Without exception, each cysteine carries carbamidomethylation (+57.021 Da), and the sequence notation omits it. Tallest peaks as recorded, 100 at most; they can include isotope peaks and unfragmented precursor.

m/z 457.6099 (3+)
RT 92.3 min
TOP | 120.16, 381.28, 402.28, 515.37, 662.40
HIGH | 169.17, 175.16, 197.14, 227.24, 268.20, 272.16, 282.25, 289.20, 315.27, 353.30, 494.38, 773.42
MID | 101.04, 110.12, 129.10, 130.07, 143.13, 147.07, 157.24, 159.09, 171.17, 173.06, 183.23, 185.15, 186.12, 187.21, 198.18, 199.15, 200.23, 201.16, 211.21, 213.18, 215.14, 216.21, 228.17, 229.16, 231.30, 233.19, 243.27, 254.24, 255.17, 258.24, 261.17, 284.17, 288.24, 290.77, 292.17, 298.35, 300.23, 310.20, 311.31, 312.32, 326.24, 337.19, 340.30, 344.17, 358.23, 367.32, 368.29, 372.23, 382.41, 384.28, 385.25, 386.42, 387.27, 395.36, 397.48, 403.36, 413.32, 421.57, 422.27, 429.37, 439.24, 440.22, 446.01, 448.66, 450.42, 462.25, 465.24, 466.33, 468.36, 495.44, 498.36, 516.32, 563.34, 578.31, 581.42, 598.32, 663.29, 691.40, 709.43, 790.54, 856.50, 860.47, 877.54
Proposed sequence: PVALLSQFLLNR
Estimated probability: 99%
Modifications: none
Calculated monoisotopic mass: 1369.8082 Da
Explained intensity: 60%
Cleavages seen: 10 of 11
Measured neutral mass: 1369.808 Da
Order not shown by the fragments: P1-V2
Fragment annotation:
  120.16 immonium F
  169.17 a(2)
  175.16 y(1)
  197.14 b(2)
  268.20 b(3)
  272.16 y(2)-NH3
  282.25 b(6)-H2O 2+
  289.20 y(2)
  353.30 a(4)
  381.28 b(4)
  382.41 b(4) isotope
  384.28 y(3)-H2O
  385.25 y(3)-NH3
  402.28 y(3)
  403.36 y(3) isotope
  439.24 y(7) 2+
  466.33 a(5)
  494.38 b(5)
  495.44 b(5) isotope
  498.36 y(4)-NH3
  515.37 y(4)
  516.32 y(4) isotope
  581.42 b(6)
  662.40 y(5)
  663.29 y(5) isotope
  691.40 b(7)-H2O
  709.43 b(7)
  773.42 y(6)-NH3
  790.54 y(6)
  856.50 b(8)
  877.54 y(7)

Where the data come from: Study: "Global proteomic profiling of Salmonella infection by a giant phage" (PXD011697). The specimen is from Salmonella phage SPN3US. Experimental condition: material: cells; medium: M9CA medium with glucose. Digest: trypsin. The instrument used was Orbitrap Fusion Lumos. Expect fragment mass errors of up to 0.5 m/z.